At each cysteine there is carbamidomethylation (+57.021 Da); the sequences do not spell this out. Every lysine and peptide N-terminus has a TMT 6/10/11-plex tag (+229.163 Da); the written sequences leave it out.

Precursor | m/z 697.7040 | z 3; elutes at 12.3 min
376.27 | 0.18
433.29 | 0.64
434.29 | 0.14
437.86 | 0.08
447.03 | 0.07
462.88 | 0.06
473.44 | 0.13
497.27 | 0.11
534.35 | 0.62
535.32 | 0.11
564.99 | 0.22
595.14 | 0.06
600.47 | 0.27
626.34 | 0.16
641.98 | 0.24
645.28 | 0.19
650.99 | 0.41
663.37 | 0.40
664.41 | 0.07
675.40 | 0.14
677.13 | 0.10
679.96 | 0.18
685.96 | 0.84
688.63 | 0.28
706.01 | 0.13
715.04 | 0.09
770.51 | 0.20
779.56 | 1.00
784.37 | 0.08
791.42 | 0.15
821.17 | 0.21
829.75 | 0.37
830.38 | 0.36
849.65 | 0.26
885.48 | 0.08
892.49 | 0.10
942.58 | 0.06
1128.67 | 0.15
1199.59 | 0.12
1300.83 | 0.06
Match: PAVEASTGGEATQETGK
Estimated confidence: 0.99
Alternative assignments: none in contention
Elemental formula: C82[13C]8H149N21[15N]2O33 | Calculated monoisotopic mass: 2090.0897 Da | Precursor mass error: +0.2 ppm | Cleavages seen: 12 of 16 | Observed mass: 2090.090 Da | Order taken from the database: P1-V3, A5-S6, G9-E10
Marked peaks: y_1 = 376.27 | y_2 = 433.29 | y_2 iso1 = 434.29 | y_6-H2O++ = 437.86 | y_6++ = 447.03 | b_8-H2O++ = 462.88 | b_3 = 497.27 | y_3 = 534.35 | y_3 iso1 = 535.32 | b_10++ = 564.99 | b_11++ = 600.47 | b_4 = 626.34 | b_12-H2O++ = 641.98 | y_11-H2O++ or y_4-H2O = 645.28 | b_12++ = 650.99 | y_4 = 663.37 | y_4 iso1 = 664.41 | b_13-H2O++ = 706.01 | b_13++ = 715.04 | b_14-H2O++ = 770.51 | b_14++ = 779.56 | b_6 = 784.37 | y_5 = 791.42 | b_15-H2O++ = 821.17 | b_15++ = 829.75 | b_16-H2O++ = 849.65 | b_7 = 885.48 | y_6 = 892.49 | b_8 = 942.58 | b_10 = 1128.67 | b_11 = 1199.59 | b_12 = 1300.83

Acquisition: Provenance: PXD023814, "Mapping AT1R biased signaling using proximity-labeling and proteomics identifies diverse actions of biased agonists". The sample under study is from Homo sapiens. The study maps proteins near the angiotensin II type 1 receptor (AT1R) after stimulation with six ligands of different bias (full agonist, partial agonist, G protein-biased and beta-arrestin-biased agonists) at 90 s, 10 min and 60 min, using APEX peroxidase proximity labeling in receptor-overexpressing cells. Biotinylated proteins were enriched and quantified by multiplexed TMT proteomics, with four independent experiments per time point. Experimental condition: material: cells (streptavidin-enriched proximity-labeled proteins); genotype: doxycycline-inducible AT1R-APEX overexpression; extract: biotin-streptavidin enrichment; method: TMT multiplexed labeling, Orbitrap. The proteins had been digested by trypsin. Ions fragmented via CID. MS2 resolution: low (0.5 m/z tolerance).